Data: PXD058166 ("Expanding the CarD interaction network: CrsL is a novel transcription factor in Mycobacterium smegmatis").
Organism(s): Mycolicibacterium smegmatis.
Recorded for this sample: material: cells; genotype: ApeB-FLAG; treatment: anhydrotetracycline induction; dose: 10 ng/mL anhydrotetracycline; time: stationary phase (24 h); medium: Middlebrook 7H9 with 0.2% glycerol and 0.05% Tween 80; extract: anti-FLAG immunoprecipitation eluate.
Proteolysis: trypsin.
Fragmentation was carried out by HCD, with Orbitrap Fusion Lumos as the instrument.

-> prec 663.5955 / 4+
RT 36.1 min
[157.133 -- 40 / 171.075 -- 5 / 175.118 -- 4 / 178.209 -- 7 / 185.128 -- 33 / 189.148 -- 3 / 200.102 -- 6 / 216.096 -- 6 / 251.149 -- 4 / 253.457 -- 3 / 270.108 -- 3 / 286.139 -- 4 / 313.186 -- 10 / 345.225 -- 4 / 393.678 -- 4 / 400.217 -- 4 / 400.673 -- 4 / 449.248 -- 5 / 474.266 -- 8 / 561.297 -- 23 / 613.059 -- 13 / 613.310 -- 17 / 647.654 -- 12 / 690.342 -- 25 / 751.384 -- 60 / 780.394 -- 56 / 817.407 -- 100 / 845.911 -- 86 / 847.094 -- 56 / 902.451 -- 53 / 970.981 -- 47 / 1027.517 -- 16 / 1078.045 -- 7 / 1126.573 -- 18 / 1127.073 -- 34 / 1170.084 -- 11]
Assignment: LAQSPTLHLGGSREQMALAESEVAR 99%
Mods: none
Intensity explained: 73%
Cleavages seen: 13 of 24
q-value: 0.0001
From protein: P49 protein (MSMEG_2377, A0QUY1)
Protein positions: 298-322
Observed mass: 2650.353 Da
Order taken from the database: L1-A2, G10-A19, V23-A24
Labelled peaks: a2 (157.133); y1 (175.118); b2 (185.128); internal AQ (200.102); internal QS (216.096); internal LH (251.149); internal SPT (286.139); b3 (313.186); y3 (345.225); b4 (400.217); internal PTLH (449.248); y4 (474.266); y5 (561.297); y18³⁺ (647.654); y6 (690.342); y21³⁺ (751.384); y22³⁺ (780.394); y16²⁺ (845.911); y17²⁺ (902.451); y18²⁺ (970.981); y19²⁺ (1027.517); y20²⁺ (1078.045); y21²⁺ (1126.573); y21²⁺ iso1 (1127.073); y22²⁺ (1170.084)